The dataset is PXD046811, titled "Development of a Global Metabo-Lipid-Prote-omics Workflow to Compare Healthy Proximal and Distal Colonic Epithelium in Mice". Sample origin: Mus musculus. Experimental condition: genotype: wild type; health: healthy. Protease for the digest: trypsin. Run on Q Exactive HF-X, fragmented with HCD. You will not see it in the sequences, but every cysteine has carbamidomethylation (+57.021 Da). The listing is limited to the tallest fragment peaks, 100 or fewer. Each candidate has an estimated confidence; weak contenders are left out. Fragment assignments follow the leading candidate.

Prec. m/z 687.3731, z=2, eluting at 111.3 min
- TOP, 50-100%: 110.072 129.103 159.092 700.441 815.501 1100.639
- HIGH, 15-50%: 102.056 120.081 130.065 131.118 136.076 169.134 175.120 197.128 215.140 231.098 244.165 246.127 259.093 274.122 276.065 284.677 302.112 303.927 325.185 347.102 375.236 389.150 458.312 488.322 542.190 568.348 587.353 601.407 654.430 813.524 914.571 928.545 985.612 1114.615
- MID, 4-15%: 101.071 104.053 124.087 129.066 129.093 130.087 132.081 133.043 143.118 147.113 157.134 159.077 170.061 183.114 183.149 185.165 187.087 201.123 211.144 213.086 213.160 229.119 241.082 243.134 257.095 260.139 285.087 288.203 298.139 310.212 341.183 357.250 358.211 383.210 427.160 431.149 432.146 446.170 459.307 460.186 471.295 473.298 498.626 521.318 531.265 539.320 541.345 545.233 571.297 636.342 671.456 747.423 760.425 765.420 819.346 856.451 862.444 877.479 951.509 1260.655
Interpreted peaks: {"y(1)": 175.12, "y(2)": 288.20, "y(3)": 375.24, "y(4)": 488.32, "y(5)": 601.41, "y(7)": 815.50, "y(8)": 914.57, "y(9)": 985.61, "y(10)": 1100.64, "y(11)": 1260.66, "b(2)": 274.12, "b(3)": 389.15, "b(4)": 460.19, "y(3)-NH3": 358.21, "y(4)-NH3": 471.30, "a(2)": 246.13, "int CDA": 347.10, "int CDAV": 446.17, "imm C(cam)": 133.04}
Proposed sequence: LCDAVDVLLSLR, highly likely
Chemical formula: C59H104N16O19S
Precursor mass error: -4.9 ppm
Matched intensity: 26%
Cleavages seen: 10 of 11
Taxon: Mus musculus